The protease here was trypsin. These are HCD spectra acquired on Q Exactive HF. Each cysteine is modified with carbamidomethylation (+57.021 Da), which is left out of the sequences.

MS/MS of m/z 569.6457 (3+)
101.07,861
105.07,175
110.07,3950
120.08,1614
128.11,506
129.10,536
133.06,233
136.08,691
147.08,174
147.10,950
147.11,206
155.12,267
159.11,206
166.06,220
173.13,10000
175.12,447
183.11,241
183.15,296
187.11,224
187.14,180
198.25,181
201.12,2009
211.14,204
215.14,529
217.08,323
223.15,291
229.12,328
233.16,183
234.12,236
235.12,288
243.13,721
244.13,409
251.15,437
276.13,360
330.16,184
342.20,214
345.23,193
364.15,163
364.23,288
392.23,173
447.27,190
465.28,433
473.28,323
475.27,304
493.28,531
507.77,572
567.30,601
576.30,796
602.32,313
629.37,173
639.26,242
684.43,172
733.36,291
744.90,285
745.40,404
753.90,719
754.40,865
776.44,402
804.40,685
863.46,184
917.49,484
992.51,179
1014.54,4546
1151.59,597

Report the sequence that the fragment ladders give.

Precursor record: m/z 569.6457 | charge 3+ | neutral mass 1705.915 Da.

The y series is read from the C-terminus and starts from water plus a proton (19.018):
y1 175.12: +156.10 = R
y3 345.23: +170.11 = possibly A + V, or G + L/I (order not shown)
y4 473.28: +128.05 = Q
y5 602.32: +129.04 = E
y6 733.36: +131.04 = M
y7 804.40: +71.04 = A
y8 917.49: +113.09 = L/I
y9 1014.54: +97.05 = P
y10 1151.59: +137.05 = H
Last y ion to whole peptide (MH+): 555.33 = a stretch of undetermined residues

Start at 1.007 (a proton) and follow the b series from the N-terminus:
b2 201.12: +200.11 = possibly L/I + S, or T + V (order not shown)
b3 330.16: +129.04 = E

From b 330.16, y 1151.59 and the neutral mass: 226.18 = a gap consistent with L/I + L/I

From these steps alone: [200.11]E[226.18]HPLAMEQ[170.11]R. L is written for L/I.

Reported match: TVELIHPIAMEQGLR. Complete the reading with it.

Gap 200.11 -> TV (200.116)
Gap 226.18 -> LI (226.168)
Gap 170.11 -> GL (170.106)
Whole peptide: calculated 1705.919 Da, measured 1705.915.

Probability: 0.99
Peak labels:
101.07,imm. Q
110.07,imm. H
173.13,a2
175.12,y1
183.11,b2-18
183.15,internal PI-28
201.12,b2
211.14,internal PI
215.14,internal EL-28
223.15,internal IH-28
229.12,internal VE
235.12,internal HP
243.13,internal EL
251.15,internal IH
330.16,b3
342.20,internal VEL
345.23,y3
364.23,internal LIH
473.28,y4
493.28,internal ELIH
507.77,y9^2+
567.30,y10-18^2+
576.30,y10^2+
602.32,y5
733.36,y6
744.90,y13-18^2+
745.40,y13-17^2+
753.90,y13^2+
754.40,y13^2+ isotope
804.40,y7
917.49,y8
1014.54,y9
1151.59,y10